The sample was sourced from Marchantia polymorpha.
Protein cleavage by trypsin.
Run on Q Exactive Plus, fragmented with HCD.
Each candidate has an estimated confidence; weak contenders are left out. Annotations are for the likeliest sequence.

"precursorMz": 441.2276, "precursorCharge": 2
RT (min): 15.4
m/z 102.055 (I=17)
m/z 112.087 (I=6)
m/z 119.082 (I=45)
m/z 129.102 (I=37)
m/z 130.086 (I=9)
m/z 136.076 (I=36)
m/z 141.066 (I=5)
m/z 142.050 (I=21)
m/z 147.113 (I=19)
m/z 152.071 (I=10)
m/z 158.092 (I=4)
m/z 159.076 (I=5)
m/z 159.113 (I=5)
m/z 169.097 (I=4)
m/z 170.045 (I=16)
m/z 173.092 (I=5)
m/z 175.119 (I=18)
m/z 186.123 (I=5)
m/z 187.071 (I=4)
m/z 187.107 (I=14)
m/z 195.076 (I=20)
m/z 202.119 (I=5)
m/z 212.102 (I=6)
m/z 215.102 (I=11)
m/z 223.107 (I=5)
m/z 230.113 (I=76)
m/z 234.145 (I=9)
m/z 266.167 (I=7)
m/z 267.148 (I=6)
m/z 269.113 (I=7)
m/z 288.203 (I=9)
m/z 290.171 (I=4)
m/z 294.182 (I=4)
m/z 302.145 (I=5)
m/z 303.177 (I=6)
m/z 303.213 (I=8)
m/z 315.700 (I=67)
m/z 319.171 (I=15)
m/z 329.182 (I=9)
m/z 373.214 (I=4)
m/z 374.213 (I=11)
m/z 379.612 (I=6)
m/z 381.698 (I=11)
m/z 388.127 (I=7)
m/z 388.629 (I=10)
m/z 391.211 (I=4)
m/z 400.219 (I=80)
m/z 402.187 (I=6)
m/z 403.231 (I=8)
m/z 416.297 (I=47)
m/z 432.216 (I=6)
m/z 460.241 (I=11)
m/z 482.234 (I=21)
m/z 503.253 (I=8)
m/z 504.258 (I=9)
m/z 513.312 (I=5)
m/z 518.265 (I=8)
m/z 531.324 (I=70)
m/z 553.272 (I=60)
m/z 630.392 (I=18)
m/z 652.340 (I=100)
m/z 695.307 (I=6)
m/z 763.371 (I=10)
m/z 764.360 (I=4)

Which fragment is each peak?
{"175.12": "y1+ +R", "319.17": "y3+ +GS", "482.23": "y4+ +Y", "553.27": "y5+ +A", "652.34": "y6+ +V", "230.11": "b2+ +TQ", "329.18": "b3+ +V", "400.22": "b4+ +A", "158.09": "y1-NH3+", "302.15": "y3-NH3+", "763.37": "y7-NH3+", "381.70": "y7-H2O++", "212.10": "b2-H2O+", "202.12": "a2+", "112.09": "imm R-NH3", "136.08": "imm Y"}

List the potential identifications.
* TQVAYGSR 0.99

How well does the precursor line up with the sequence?
Calculation gives m/z 441.2274, hence an error of +0.4 ppm.

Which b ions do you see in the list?
b2, b3 and b4.